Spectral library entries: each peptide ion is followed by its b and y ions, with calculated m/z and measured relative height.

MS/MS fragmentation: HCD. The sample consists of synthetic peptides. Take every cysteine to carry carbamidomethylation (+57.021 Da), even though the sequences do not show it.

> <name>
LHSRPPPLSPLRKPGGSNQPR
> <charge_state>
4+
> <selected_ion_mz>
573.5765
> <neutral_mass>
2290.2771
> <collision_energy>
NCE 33
175.119 = 32 = y1
247.645 = 16 = b4++
251.150 = 325 = b2
272.172 = 22 = y2
296.172 = 93 = b5++
344.698 = 180 = b6++
393.224 = 145 = b7++
406.704 = 19 = y8++
436.249 = 87 = y12+++
449.767 = 119 = b8++
465.260 = 84 = y13+++
493.283 = 64 = b9++
494.283 = 51 = b4
535.306 = 37 = y15+++
548.802 = 24 = y10++
567.657 = 26 = y16+++
600.008 = 77 = y17+++
652.041 = 41 = y18+++
653.871 = 393 = y12++
658.327 = 21 = y6
681.052 = 999 = y19+++
697.387 = 369 = y13++
715.348 = 21 = y7
726.738 = 300 = y20+++
740.449 = 28 = b13++
753.929 = 145 = y14++
802.455 = 144 = y15++
812.401 = 63 = y8
850.981 = 22 = y16++
899.508 = 129 = y17++
END

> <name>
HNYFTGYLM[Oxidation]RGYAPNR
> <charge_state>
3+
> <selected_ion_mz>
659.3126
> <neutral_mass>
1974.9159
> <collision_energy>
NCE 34
175.119 = 487 = y1
252.109 = 999 = b2
386.215 = 171 = y3
415.172 = 182 = b3
417.222 = 53 = y7++
457.252 = 130 = y4
562.241 = 40 = b4
620.315 = 62 = y5
657.325 = 52 = y11++
677.337 = 253 = y6
707.848 = 151 = y12++
781.383 = 247 = y13++
795.862 = 85 = b13++
862.914 = 342 = y14++
883.373 = 45 = b7
919.936 = 459 = y15++
END

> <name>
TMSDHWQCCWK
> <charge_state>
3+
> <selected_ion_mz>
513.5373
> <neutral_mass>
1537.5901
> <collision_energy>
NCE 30
147.113 = 129 = y1
233.095 = 93 = b2
333.192 = 87 = y2
484.199 = 19 = y6++
493.223 = 63 = y3
552.729 = 399 = y7++
572.213 = 8 = b5
610.242 = 81 = y8++
653.253 = 192 = y4
653.758 = 999 = y9++
719.279 = 378 = y10++
781.312 = 176 = y5
967.391 = 288 = y6
1104.450 = 23 = y7
END